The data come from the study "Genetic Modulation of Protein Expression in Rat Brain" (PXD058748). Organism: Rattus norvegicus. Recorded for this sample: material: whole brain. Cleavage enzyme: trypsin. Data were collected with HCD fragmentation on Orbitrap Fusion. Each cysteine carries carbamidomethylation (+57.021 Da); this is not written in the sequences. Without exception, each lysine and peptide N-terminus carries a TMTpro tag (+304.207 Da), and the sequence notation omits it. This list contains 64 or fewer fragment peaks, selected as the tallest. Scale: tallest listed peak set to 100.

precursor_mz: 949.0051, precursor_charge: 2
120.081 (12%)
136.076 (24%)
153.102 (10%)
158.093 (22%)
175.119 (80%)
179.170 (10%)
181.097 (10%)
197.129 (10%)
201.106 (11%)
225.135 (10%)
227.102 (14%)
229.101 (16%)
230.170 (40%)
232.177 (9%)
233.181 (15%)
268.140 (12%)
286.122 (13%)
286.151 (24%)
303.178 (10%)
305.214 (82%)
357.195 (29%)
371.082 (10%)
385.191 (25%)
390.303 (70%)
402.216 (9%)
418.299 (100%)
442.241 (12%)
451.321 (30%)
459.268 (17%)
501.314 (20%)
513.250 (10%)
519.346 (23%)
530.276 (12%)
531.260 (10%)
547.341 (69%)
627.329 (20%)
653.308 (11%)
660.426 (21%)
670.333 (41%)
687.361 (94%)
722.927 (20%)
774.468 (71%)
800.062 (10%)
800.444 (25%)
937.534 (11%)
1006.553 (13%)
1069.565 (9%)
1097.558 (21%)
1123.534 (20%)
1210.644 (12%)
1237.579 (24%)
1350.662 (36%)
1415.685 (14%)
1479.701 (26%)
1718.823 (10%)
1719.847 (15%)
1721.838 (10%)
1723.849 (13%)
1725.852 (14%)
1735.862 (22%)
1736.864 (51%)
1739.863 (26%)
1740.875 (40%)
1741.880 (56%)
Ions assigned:
| m/z | ion |
|---|---|
| 136.076 | imm Y |
| 158.093 | y1-17 |
| 175.119 | y1 |
| 201.106 | internal-PM-28 |
| 229.101 | internal-PM |
| 286.122 | internal-PMG |
| 286.151 | y2-17 |
| 303.178 | y2 |
| 305.214 | tag ion |
| 385.191 | internal-PMGV |
| 390.303 | a1 |
| 418.299 | b1 |
| 442.241 | y4-17 |
| 459.268 | y4 |
| 513.250 | internal-PMGVQ |
| 519.346 | a2 |
| 547.341 | b2 |
| 660.426 | b3 |
| 670.333 | y6-17 |
| 687.361 | y6 |
| 774.468 | b4 |
| 800.444 | y7 |
| 937.534 | b5 |
| 1069.565 | a6 |
| 1097.558 | b6 |
| 1123.534 | y9 |
| 1210.644 | b7 |
| 1237.579 | y10 |
| 1350.662 | y11 |
| 1479.701 | y12 |
Top hit: LELNYCIPMGVQR
Est. probability: 99%
Chemical formula: C77[13C]7H138N20[15N]2O23S2
Monoisotopic mass: 1895.9922 Da
Mass error: +1.8 ppm
Cleavages seen: 10 of 12
Observed mass: 1895.996 Da